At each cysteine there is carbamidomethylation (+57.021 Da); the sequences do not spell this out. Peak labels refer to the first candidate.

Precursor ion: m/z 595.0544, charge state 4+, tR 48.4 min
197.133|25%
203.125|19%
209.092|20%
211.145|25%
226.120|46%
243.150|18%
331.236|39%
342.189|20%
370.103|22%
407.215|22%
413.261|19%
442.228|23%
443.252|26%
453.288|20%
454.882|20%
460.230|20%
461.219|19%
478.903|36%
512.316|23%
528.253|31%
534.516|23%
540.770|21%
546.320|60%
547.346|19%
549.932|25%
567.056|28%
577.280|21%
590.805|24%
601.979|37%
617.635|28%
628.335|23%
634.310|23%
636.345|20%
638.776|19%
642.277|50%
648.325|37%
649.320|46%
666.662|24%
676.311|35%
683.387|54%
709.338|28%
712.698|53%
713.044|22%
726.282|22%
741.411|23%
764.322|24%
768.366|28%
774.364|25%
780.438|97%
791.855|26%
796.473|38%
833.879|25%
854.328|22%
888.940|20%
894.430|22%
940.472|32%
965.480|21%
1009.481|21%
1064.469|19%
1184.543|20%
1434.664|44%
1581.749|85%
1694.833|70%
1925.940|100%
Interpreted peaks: int PL = 211.145 | b(2)-NH3 = 226.120 | b(2) = 243.150 | y(3) = 331.236 | y(6)++ = 342.189 | b(4) = 453.288 | y(12)+++ = 478.903 | y(9)++ = 528.253 | y(5) = 546.320 | p-NH3++++ = 590.805 | y(11)++ = 649.320 | b(6) = 683.387 | y(12)-NH3++ = 709.338 | y(7) = 780.438 | b(7) = 796.473 | y(15)-NH3++ = 888.940 | y(8) = 940.472 | y(10) = 1184.543 | y(12) = 1434.664 | y(13) = 1581.749 | b(14) = 1694.833
Call: NKPLMVIFHLEDCPHSQALK, probability 0.99
PTMs: only the fixed ones
Formula: C106H169N29O29S2
Monoisotopic mass: 2376.2082 Da
Precursor mass error: -8.3 ppm
Bond coverage: 13 of 19
Measured neutral mass: 2376.188 Da
Residues whose order the peaks leave open: N1-K2, P3-L4, M5-V6, S16-Q17, A18-K20

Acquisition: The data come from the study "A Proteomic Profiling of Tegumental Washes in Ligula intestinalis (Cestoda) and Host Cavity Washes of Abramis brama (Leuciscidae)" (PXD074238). Conditions of this sample: extract: PBS wash with protease inhibitors. Peptides were generated by digestion with trypsin. Instrument of acquisition: timsTOF Pro.